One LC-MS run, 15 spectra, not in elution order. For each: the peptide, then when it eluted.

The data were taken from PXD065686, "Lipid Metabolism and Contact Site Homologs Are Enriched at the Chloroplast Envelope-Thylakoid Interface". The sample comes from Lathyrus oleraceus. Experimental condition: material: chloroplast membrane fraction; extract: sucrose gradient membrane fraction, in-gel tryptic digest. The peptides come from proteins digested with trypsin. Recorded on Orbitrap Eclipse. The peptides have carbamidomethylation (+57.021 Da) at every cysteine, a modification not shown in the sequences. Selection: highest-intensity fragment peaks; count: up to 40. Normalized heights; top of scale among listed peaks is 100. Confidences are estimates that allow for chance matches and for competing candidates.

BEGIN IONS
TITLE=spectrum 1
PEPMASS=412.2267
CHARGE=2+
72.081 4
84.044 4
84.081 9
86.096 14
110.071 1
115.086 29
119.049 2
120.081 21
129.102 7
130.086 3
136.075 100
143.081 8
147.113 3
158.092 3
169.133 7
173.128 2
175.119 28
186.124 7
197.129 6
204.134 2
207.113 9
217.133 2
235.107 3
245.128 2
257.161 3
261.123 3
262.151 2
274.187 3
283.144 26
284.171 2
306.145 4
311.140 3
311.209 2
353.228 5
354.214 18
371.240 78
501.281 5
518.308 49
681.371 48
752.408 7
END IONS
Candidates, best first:
* AAYFPVR 0.99
Labelled peaks:
72.081: Imm-V
115.086: a2
120.081: Imm-F
136.075: Imm-Y
143.081: b2
158.092: y1-NH3
169.133: int. PV-CO
175.119: y1
197.129: int. PV
207.113: int. AY-CO
217.133: int. FP-CO
235.107: int. AY
245.128: int. FP
257.161: y2-NH3
274.187: y2
283.144: int. YF-CO
306.145: b3
311.140: int. YF
353.228: y3-H2O
354.214: y3-NH3
371.240: y3
501.281: y4-NH3
518.308: y4
681.371: y5
752.408: y6
RT: 40.2 min

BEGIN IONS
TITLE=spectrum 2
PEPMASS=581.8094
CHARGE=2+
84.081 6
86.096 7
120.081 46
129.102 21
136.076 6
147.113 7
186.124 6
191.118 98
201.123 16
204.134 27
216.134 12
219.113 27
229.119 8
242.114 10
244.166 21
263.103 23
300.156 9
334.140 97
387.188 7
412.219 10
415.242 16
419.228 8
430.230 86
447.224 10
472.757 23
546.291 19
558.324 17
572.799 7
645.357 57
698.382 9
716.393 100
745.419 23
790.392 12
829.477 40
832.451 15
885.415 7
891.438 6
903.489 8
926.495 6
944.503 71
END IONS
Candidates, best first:
* AFDLASKPEGK 0.99
Labelled peaks:
84.081: Imm-K-NH3
86.096: Imm-L/I
120.081: Imm-F
129.102: y1-H2O
147.113: y1
186.124: y2-H2O
191.118: a2
201.123: int. DL-CO
204.134: y2
216.134: int. SK
219.113: b2
229.119: int. DL
263.103: int. FD
300.156: int. DLA
334.140: b3
387.188: int. DLAS
412.219: y4-H2O
415.242: y8 2+
419.228: a4
430.230: y4
447.224: b4
472.757: y9 2+
546.291: y10 2+
558.324: y5
572.799: precursor-H2O 2+
645.357: y6
698.382: y7-H2O
716.393: y7
829.477: y8
926.495: y9-H2O
944.503: y9
RT: 25.2 min

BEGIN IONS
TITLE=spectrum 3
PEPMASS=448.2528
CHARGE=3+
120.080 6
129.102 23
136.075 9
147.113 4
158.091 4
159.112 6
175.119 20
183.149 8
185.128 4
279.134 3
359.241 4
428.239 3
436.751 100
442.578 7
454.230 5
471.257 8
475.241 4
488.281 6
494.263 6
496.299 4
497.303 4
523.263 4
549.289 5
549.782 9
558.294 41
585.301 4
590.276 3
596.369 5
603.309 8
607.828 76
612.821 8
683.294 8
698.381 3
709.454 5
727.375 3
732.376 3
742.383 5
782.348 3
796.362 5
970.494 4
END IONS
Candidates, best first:
* KVQDIRDEALR 0.99
Labelled peaks:
158.091: y1-NH3
175.119: y1
185.128: int. AL
359.241: y3
428.239: b7 2+
436.751: y7 2+
442.578: precursor-NH3 3+
454.230: b4-NH3
471.257: b4
488.281: y4
494.263: y8 2+
549.289: y9-H2O 2+
549.782: y9-NH3 2+
558.294: y9 2+
585.301: y5-H2O
603.309: y5
607.828: y10 2+
742.383: y6-NH3
970.494: y8-NH3
RT: 22.0 min

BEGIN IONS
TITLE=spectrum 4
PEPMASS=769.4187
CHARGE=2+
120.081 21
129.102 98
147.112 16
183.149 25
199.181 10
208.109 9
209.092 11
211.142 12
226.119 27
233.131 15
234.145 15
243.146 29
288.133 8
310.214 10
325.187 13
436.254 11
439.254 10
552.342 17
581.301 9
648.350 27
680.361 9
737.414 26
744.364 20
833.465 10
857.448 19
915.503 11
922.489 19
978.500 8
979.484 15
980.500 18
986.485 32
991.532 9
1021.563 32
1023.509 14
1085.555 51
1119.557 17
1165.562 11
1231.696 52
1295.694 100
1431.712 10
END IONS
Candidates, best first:
* KNPIVELYM(ox)SLSK 0.99
Labelled peaks:
129.102: y1-H2O
147.112: y1
226.119: b2-NH3
234.145: y2
243.146: b2
310.214: int. PIV
325.187: int. NPI
436.254: b4-NH3
439.254: int. PIVE
552.342: b5
581.301: y5
648.350: y11 2+
680.361: y6-CH4SO
744.364: y6
857.448: y7
922.489: y8-CH4SO
986.485: y8
1021.563: y9-CH4SO
1085.555: y9
1231.696: y11-CH4SO
1295.694: y11
RT: 87.0 min

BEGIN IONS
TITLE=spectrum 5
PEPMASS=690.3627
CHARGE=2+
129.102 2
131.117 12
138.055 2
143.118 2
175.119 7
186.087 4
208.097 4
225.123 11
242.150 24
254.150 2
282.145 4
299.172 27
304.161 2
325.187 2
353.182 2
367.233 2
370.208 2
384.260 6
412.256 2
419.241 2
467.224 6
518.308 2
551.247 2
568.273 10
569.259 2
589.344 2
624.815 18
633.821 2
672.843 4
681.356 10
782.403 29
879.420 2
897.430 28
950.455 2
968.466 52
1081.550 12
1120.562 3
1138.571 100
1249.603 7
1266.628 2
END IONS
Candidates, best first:
* IQGLADTLTYER 0.99
Labelled peaks:
175.119: y1
186.087: int. QG
225.123: b2-NH3
242.150: b2
282.145: b3-NH3
299.172: b3
304.161: y2
370.208: int. QGLA
384.260: a4
412.256: b4
467.224: y3
551.247: y4-NH3
568.273: y4
624.815: y11-H2O 2+
633.821: y11 2+
681.356: y5
782.403: y6
879.420: y7-H2O
897.430: y7
950.455: y8-H2O
968.466: y8
1081.550: y9
1120.562: y10-H2O
1138.571: y10
1249.603: y11-NH3
1266.628: y11
RT: 63.5 min

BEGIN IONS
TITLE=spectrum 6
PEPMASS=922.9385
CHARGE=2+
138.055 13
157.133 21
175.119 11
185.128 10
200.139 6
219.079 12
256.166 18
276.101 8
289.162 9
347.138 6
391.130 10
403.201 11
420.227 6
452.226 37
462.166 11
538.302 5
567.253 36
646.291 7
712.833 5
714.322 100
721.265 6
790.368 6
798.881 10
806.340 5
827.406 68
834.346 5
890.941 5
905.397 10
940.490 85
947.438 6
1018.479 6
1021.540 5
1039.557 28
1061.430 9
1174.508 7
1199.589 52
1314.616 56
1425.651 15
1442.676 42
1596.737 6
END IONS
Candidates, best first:
* AIAM(ox)QDCVLIFDYNR 0.99
Labelled peaks:
157.133: a2
175.119: y1
185.128: b2
219.079: int. AM(ox)
256.166: b3
276.101: int. M(ox)Q
289.162: y2
347.138: int. AM(ox)Q
391.130: int. M(ox)QD
403.201: b4
452.226: y3
462.166: int. AM(ox)QD
567.253: y4
646.291: b6
712.833: y11-H2O 2+
714.322: y5
827.406: y6
890.941: precursor-CH4SO 2+
940.490: y7
1018.479: b9
1021.540: y8-H2O
1039.557: y8
1199.589: y9
1314.616: y10
1425.651: y11-NH3
1442.676: y11
RT: 82.3 min

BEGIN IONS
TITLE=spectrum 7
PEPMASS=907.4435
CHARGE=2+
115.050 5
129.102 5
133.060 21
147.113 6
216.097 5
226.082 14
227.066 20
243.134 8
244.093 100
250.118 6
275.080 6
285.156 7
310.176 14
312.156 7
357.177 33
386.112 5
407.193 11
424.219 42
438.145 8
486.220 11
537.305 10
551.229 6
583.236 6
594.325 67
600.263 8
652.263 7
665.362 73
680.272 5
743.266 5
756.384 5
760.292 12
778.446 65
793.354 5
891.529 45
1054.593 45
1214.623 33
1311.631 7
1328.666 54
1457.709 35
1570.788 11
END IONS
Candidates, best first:
* DQLENCYLLAGINYK 0.99
Labelled peaks:
129.102: y1-H2O
147.113: y1
216.097: a2
226.082: b2-H2O
227.066: b2-NH3
243.134: int. LE
244.093: b2
275.080: int. NC
285.156: int. GIN
310.176: y2
357.177: b3
407.193: y3-NH3
424.219: y3
438.145: int. NCY
486.220: b4
537.305: y4
551.229: int. NCYL
583.236: b5-NH3
594.325: y5
600.263: b5
665.362: y6
743.266: b6-NH3
760.292: b6
778.446: y7
891.529: y8
1054.593: y9
1214.623: y10
1311.631: y11-NH3
1328.666: y11
1457.709: y12
1570.788: y13
RT: 86.1 min

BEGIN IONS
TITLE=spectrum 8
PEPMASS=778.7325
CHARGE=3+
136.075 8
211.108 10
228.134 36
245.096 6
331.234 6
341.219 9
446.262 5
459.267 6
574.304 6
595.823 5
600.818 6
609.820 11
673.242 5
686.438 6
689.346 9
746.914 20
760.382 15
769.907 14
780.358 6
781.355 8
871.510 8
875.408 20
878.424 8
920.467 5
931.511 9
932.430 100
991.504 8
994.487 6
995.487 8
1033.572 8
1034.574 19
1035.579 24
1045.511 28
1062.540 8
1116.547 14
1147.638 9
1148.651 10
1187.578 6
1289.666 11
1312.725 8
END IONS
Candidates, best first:
* VQLADKYLSEAALGDANEDAIK 0.99
Labelled peaks:
136.075: Imm-Y
211.108: b2-NH3
228.134: b2
331.234: y3
341.219: b3
446.262: y4
574.304: b10 2+
600.818: b11-H2O 2+
609.820: b11 2+
689.346: y6
760.382: y7
875.408: y8
931.511: b8
932.430: y9
1045.511: y10
1116.547: y11
1187.578: y12
1289.666: b12
RT: 76.9 min

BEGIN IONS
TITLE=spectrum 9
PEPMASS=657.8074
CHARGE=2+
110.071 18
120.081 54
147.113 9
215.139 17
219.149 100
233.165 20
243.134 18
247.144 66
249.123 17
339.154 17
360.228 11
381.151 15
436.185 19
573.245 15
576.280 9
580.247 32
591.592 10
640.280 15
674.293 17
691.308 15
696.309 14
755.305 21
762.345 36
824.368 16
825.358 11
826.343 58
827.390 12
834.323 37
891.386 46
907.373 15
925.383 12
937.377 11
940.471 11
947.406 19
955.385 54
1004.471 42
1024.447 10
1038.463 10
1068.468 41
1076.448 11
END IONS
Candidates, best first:
* VFLEADM(ox)M(ox)AQK 0.99
Labelled peaks:
120.081: Imm-F
147.113: y1
215.139: int. LE-CO
219.149: a2
243.134: int. LE
247.144: b2
360.228: b3
576.280: y5-CH4SO
640.280: y5
691.308: y6-CH4SO
755.305: y6
762.345: y7-CH4SO
826.343: y7
891.386: y8-CH4SO
937.377: y8-H2O
955.385: y8
1004.471: y9-CH4SO
1068.468: y9
Another precursor seems to contribute: AQHGDAPFAELCTHCEK [z=3] - y3 436.185, y4 573.245, b6 580.247, y5 674.293, b8 824.368, y6 834.323, y7 947.406, b10 1024.447, y8 1076.448
RT: 35.8 min

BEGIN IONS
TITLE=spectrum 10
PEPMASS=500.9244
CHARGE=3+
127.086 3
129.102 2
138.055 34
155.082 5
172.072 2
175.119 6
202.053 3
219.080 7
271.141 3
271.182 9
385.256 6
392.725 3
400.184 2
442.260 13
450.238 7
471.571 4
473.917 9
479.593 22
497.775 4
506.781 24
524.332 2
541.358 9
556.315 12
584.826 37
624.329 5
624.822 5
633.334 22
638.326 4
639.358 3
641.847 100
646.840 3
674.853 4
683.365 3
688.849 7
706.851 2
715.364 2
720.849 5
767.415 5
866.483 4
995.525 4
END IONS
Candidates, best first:
* AM(ox)NGVEVQDRPLR 0.99
Labelled peaks:
155.082: b2-CH4SO
172.072: int. NG
175.119: y1
219.080: b2
271.141: int. NGV
271.182: y4 2+
385.256: y3
392.725: y6 2+
400.184: int. NGVE
442.260: y7 2+
479.593: precursor-CH4SO 3+
497.775: y8-H2O 2+
506.781: y8 2+
524.332: y4-NH3
541.358: y4
556.315: y9 2+
584.826: y10 2+
633.334: y11-NH3 2+
639.358: y5-NH3
641.847: y11 2+
683.365: y12-CH4SO 2+
706.851: y12-NH3 2+
715.364: y12 2+
767.415: y6-NH3
866.483: y7-NH3
995.525: y8-NH3
RT: 23.7 min

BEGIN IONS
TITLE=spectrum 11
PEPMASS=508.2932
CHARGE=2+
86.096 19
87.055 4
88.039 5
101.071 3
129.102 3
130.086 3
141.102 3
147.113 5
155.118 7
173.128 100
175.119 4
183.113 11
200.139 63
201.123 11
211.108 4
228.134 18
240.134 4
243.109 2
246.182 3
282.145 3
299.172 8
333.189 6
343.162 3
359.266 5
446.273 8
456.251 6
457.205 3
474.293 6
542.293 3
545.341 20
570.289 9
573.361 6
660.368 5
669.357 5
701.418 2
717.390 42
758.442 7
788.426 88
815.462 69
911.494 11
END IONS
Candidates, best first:
* SLGGQVDLVK 0.99
Labelled peaks:
86.096: Imm-L/I
88.039: Imm-D
101.071: Imm-Q
129.102: y1-H2O
130.086: y1-NH3
147.113: y1
173.128: a2
183.113: b2-H2O
201.123: b2
240.134: b3-H2O
243.109: int. GGQ
246.182: y2
343.162: int. QVD
359.266: y3
474.293: y4
542.293: b6
573.361: y5
701.418: y6
758.442: y7
815.462: y8
Another precursor seems to contribute: NLAGDVIGTR [z=2] - y1 175.119, b2 228.134, b3 299.172, y3 333.189, y4 446.273, y5 545.341, b6 570.289, y6 660.368, y7 717.390, y8 788.426
RT: 45.5 min

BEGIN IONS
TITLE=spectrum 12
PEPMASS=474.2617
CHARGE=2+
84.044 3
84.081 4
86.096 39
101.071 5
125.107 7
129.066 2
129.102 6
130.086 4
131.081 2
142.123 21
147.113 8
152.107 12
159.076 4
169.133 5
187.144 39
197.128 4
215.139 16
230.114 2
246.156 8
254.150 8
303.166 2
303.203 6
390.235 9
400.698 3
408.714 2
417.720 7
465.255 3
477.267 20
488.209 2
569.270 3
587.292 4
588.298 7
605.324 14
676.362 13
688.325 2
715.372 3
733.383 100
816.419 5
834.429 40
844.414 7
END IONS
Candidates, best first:
* LTGAQSSGVK 0.99
Labelled peaks:
84.044: Imm-Q-NH3
84.081: Imm-K-NH3
86.096: Imm-L/I
101.071: Imm-Q
129.066: int. GA
129.102: y1-H2O
130.086: y1-NH3
131.081: int. TG-CO
147.113: y1
159.076: int. TG
187.144: a2
197.128: b2-H2O
215.139: b2
230.114: int. TGA
254.150: b3-H2O
303.166: y6 2+
303.203: y3
390.235: y4
408.714: y9-H2O 2+
417.720: y9 2+
465.255: precursor-H2O 2+
477.267: y5
588.298: y6-NH3
605.324: y6
676.362: y7
715.372: y8-H2O
733.383: y8
816.419: y9-H2O
834.429: y9
RT: 12.6 min

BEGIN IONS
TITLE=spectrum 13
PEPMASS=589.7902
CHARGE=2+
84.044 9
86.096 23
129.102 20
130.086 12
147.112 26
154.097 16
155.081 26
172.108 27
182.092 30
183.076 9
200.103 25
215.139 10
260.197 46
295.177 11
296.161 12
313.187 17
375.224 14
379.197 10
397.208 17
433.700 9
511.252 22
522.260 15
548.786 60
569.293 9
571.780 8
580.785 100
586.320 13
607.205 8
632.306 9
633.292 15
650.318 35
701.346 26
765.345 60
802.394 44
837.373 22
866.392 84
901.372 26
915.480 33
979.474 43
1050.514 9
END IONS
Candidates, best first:
* QALTDQM(ox)DLK 0.99
Labelled peaks:
84.044: Imm-Q-NH3
86.096: Imm-L/I
129.102: y1-H2O
130.086: y1-NH3
147.112: y1
172.108: a2
182.092: b2-H2O
183.076: b2-NH3
200.103: b2
215.139: int. LT
260.197: y2
295.177: b3-H2O
296.161: b3-NH3
313.187: b3
375.224: y3
397.208: b4-NH3
433.700: y7 2+
511.252: b5-H2O
522.260: y4
580.785: precursor-H2O 2+
586.320: y5-CH4SO
632.306: y5-H2O
633.292: y5-NH3
650.318: y5
701.346: y6-CH4SO
765.345: y6
802.394: y7-CH4SO
866.392: y7
901.372: b8-H2O
915.480: y8-CH4SO
979.474: y8
1050.514: y9
RT: 24.6 min

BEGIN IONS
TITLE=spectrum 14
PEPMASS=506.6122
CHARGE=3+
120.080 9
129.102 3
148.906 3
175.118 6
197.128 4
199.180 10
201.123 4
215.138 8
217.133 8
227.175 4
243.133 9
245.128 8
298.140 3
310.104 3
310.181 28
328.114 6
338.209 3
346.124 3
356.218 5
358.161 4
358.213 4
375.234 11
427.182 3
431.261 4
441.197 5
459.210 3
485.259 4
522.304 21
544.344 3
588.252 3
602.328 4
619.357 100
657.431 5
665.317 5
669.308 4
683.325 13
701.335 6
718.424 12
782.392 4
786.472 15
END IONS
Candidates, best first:
* EIIEDTVVPFLSR 0.99
Labelled peaks:
120.080: Imm-F
175.118: y1
197.128: int. VP
199.180: int. II-CO
201.123: int. TV
215.138: a2
227.175: int. II
243.133: b2
245.128: y2-NH3
310.181: y5 2+
328.114: int. EDT-H2O
338.209: b3-H2O
346.124: int. EDT
356.218: b3
358.161: int. IED
358.213: int. PFL
375.234: y3
459.210: int. IEDT
485.259: b4
522.304: y4
602.328: y5-NH3
619.357: y5
683.325: b6-H2O
701.335: b6
718.424: y6
782.392: b7-H2O
RT: 95.3 min

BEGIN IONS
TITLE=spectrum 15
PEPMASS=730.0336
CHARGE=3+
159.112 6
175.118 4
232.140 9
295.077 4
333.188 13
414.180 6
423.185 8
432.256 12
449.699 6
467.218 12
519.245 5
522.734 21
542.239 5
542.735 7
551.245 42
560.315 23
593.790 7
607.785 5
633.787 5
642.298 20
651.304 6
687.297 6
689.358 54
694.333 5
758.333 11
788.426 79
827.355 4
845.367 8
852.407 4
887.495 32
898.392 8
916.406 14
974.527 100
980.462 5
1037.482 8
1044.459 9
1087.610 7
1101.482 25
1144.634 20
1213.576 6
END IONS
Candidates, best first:
* M(ox)M(ox)LAHAASAQGISVVEQVTGR 0.99
Labelled peaks:
175.118: y1
232.140: y2
295.077: b2
333.188: y3
414.180: b8-H2O 2+
423.185: b8 2+
432.256: y4
449.699: b9-H2O 2+
522.734: b10 2+
542.239: b11-H2O 2+
542.735: b11-NH3 2+
551.245: b11 2+
560.315: y5
607.785: b12 2+
642.298: b13-H2O 2+
651.304: b13 2+
687.297: b6
689.358: y6
694.333: b7-CH4SO
758.333: b7
788.426: y7
827.355: b8-H2O
845.367: b8
852.407: b9-CH4SO
887.495: y8
898.392: b9-H2O
916.406: b9
974.527: y9
980.462: b10-CH4SO
1037.482: b11-CH4SO
1044.459: b10
1087.610: y10
1101.482: b11
1144.634: y11
RT: 68.1 min